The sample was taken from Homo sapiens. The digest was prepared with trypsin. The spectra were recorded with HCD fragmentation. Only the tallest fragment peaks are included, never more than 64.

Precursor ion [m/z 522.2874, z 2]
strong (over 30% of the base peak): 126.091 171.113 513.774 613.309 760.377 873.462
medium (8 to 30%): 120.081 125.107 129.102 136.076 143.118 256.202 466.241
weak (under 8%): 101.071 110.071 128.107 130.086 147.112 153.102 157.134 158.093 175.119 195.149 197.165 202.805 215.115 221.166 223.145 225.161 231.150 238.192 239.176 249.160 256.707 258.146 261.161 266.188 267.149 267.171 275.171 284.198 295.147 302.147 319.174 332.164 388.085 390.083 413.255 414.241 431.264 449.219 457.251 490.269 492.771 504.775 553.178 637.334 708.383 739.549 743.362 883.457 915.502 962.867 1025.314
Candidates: {"[Acetyl]-KLFFFSGR": "high, 99%"}
Bonds covered: 6 of 7
Source protein: Matrix metalloproteinase-9 (MMP9, P14780)
Location: 578-585
Protein's organism: Homo sapiens
Observed mass: 1042.560 Da
Residues the ladder does not order: S6-G7
Assigned peaks: 120.08 immonium F | 143.12 a1 | 158.09 y1-NH3 | 171.11 b1 | 175.12 y1 | 215.12 y2-NH3 | 256.20 a2 | 261.16 internal LF | 266.19 b2-H2O | 267.17 b2-NH3 | 284.20 b2 | 302.15 y3-NH3 | 319.17 y3 | 413.26 b3-H2O | 414.24 b3-NH3 | 431.26 b3 | 449.22 y4-NH3 | 466.24 y4 | 513.77 precursor-NH3++ | 613.31 y5 | 760.38 y6 | 873.46 y7